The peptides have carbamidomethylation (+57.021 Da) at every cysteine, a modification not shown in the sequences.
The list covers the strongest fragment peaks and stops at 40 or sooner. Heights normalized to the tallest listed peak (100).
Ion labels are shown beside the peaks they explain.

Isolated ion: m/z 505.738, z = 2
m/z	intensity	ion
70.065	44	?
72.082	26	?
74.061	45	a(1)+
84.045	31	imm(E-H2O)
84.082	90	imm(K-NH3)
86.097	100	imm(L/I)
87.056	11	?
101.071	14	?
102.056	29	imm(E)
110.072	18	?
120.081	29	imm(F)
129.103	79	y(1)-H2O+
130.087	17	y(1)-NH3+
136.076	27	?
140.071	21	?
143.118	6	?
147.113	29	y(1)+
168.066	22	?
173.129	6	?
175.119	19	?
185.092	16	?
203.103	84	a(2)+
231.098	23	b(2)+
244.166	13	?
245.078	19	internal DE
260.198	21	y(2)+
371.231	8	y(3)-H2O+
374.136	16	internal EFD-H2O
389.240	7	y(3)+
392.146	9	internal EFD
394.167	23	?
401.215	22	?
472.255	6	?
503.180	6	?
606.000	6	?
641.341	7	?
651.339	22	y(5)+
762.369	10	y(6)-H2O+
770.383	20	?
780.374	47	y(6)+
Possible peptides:
1) TEEFDELK (0.99)
Modifications: none
Calculated monoisotopic mass: 1009.4604 Da
Matched intensity: 68%
Bond coverage: 5 of 7
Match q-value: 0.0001
Source protein: Paramyosin (A0A3Q0KEE5)
Location: 302-309
Stretches of unproven order: T1-E2, F4-D5

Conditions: Biological source: Schistosoma mansoni. Sample details: material: esophageal fragment; time: adult, 45 days after mouse infection. Proteins were subjected to digestion with trypsin.